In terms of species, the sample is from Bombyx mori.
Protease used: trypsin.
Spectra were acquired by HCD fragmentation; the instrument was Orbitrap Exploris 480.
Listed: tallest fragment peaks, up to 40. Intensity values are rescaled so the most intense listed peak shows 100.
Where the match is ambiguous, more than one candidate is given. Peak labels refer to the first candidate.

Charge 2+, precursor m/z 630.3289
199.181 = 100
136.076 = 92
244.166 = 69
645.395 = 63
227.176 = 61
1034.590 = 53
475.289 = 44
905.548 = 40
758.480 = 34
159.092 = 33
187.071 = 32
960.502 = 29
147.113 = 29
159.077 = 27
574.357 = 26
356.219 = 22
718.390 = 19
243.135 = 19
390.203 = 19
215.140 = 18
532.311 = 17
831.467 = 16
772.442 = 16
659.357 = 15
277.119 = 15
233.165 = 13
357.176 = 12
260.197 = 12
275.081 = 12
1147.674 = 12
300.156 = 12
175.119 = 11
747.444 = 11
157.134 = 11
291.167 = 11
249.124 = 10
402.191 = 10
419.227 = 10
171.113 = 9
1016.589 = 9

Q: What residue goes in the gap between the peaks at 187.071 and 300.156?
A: Measured gap 113.085 versus residue mass 113.084: a match to leucine or isoleucine (L/I).

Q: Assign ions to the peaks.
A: 147.113: y1; 159.077: a2; 187.071: b2; 244.166: y2; 300.156: b3; 357.176: b4; 659.357: y6; 772.442: y7; 960.502: y9

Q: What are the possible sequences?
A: DALGMLMQGVPK 0.99
Another precursor seems to contribute: ILEFIAVSQLK, 2+, precursor 630.88. Ions: 227.176: b2; 260.197: y2; 356.219: b3; 475.289: y4; 574.357: y5; 645.395: y6; 758.480: y7; 905.548: y8; 1034.590: y9; 1147.674: y10